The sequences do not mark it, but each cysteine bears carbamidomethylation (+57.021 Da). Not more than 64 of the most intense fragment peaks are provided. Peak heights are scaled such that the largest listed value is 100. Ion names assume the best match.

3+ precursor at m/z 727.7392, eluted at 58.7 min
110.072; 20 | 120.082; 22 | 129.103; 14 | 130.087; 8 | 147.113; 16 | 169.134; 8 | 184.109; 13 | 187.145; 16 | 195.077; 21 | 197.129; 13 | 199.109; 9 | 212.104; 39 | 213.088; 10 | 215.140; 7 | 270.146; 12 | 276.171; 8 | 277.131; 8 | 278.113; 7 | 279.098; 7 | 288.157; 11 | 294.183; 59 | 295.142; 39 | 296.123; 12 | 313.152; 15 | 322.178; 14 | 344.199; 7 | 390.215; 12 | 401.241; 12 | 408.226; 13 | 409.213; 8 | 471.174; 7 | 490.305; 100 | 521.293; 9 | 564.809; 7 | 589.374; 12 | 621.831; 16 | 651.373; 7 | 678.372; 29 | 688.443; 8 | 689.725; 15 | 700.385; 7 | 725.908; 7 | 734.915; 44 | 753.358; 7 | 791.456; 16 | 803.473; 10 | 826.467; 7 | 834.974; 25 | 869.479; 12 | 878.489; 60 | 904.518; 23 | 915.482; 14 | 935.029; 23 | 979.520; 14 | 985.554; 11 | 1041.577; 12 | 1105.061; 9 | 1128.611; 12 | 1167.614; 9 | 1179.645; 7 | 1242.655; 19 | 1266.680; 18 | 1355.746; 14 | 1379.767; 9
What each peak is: 147.113 = y1; 294.183 = y2; 197.129 = y3++; 490.305 = y4; 589.374 = y5; 688.443 = y6; 803.473 = y7; 904.518 = y8; 1041.577 = y9; 521.293 = y9++; 1128.611 = y10; 564.809 = y10++; 1242.655 = y11; 621.831 = y11++; 1355.746 = y12; 678.372 = y12++; 734.915 = y13++; 791.456 = y14++; 834.974 = y15++; 878.489 = y16++; 935.029 = y17++; 985.554 = y18++; 689.725 = y19+++; 212.104 = b2; 313.152 = b3; 826.467 = b8; 129.103 = y1-H2O; 130.087 = y1-NH3; 276.171 = y2-H2O; 725.908 = y13-H2O++; 869.479 = y16-H2O++; 195.077 = b2-NH3; 295.142 = b3-H2O; 296.123 = b3-NH3; 408.226 = b4-H2O; 409.213 = b4-NH3; 184.109 = a2; 187.145 = int. TL-CO; 199.109 = int. PT; 215.140 = int. TL; 270.146 = int. LSS-H2O; 288.157 = int. LSS; 344.199 = int. PVF; 401.241 = int. LSSI; 110.072 = H immonium; 120.082 = F immonium
Rank 1: NPTLSSILLNSHTDVVPVFK [0.99]
Theoretical neutral mass: 2180.1841 Da | Precursor mass error: +5.3 ppm | Share of listed intensity explained: 84% | From protein: Aminoacylase-1 (ACY1, Q03154) | Location: 69-88 | Species: Homo sapiens | Neutral mass: 2180.196 Da | Residues the ladder does not order: none

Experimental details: The sample comes from Homo sapiens. Peptide fragmentation: HCD.